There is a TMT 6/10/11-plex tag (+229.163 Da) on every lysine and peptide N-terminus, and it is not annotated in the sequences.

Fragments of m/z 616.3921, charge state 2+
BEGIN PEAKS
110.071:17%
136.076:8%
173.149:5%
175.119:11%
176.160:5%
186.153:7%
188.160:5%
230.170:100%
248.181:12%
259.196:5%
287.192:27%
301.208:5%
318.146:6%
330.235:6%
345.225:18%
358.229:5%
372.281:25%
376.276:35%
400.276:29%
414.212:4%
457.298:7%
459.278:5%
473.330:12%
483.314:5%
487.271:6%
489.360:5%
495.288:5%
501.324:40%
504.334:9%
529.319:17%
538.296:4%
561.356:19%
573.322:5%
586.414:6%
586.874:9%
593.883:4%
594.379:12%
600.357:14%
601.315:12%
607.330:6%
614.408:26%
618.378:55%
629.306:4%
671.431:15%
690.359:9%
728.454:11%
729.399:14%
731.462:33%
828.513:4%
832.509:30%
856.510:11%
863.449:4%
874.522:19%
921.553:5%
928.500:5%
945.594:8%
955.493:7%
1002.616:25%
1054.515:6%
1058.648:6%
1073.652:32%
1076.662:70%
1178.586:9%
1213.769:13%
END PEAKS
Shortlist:
* GLTLGGQK: confident
Modifications: only the fixed ones; Calculated mass: 1230.7702 Da; Share of listed intensity explained: 53%; Bond coverage: 7 of 7; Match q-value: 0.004; Protein: Profilin (PFN1, A0A8C0PGH0); Residues: 63-70; Taxon: Canis lupus; Neutral mass: 1230.770 Da; Specificity: one end was not made by the enzyme
Interpreted peaks: 230.170 (whole tag); 618.378 (y4); 501.324 (b3); 376.276 (y1); 731.462 (y5); 832.509 (y6); 400.276 (b2); 287.192 (b1); 614.408 (b4); 372.281 (a2); 561.356 (y3); 671.431 (b5); 473.330 (a3); 856.510 (b7); 728.454 (b6); 504.334 (y2); 945.594 (y7); 586.414 (a4); 259.196 (a1); 483.314 (b3-H2O); 828.513 (a7)

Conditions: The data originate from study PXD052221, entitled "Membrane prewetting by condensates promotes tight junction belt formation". The sample material stems from Canis lupus familiaris. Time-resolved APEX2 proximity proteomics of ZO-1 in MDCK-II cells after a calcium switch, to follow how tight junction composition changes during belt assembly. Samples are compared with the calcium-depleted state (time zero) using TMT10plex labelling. The sample: strain: MDCK-II. Digestion: trypsin. Note that the instrument was Orbitrap Fusion Lumos.